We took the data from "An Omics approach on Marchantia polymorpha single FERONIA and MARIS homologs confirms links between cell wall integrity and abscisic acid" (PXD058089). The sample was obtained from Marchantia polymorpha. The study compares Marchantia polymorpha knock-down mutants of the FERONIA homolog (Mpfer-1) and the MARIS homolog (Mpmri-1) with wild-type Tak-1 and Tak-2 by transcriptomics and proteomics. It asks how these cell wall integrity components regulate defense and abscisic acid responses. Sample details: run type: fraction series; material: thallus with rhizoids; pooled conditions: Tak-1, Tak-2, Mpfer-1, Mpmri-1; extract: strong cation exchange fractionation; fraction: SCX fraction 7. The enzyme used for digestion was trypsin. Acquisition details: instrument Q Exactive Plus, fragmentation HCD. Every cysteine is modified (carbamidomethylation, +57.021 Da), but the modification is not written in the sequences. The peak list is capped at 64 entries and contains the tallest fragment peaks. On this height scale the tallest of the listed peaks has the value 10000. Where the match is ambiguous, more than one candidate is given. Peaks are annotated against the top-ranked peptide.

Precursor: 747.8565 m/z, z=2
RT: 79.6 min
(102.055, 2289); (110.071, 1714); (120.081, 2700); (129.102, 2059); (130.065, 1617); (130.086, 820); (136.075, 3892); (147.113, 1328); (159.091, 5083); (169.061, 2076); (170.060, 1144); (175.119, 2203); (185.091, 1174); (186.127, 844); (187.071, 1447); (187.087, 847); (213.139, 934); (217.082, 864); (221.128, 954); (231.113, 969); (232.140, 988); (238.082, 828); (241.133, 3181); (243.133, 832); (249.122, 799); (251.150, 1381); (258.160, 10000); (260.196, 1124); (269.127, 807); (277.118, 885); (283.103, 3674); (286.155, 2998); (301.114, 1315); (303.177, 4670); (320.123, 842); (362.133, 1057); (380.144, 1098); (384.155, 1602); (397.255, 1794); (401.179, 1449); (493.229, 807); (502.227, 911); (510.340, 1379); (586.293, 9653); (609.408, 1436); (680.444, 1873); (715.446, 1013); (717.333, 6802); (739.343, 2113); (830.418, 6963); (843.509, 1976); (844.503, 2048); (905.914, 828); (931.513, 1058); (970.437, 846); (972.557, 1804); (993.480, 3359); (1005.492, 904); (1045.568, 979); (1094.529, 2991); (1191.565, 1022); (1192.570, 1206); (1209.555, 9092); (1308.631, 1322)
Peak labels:
y1 +R	175.119
y2 +G	232.140
y3 +A	303.177
y6 +PAD	586.293
y7 +M	717.333
y8 +L	830.418
y9 +Y	993.480
y10 +T	1094.529
y11 +D	1209.555
y12 +V	1308.631
b2 +WV	286.155
b3 +D	401.179
b4 +T	502.227
a2	258.160
parent-NH3++	739.343
int. AD	187.071
int. DT	217.082
int. DTY-H2O	362.133
int. DTY	380.144
int. DTYL	493.229
immonium Y	136.075
immonium W	159.091
Sequence: WVDTYLMPADAGR - high
Modified residues: none
Elemental formula: C67H99N17O20S
Mass error: +0.8 ppm
Intensity explained: 58%
Observed mass: 1493.698 Da
Order not fixed by the main ion series: P8-D10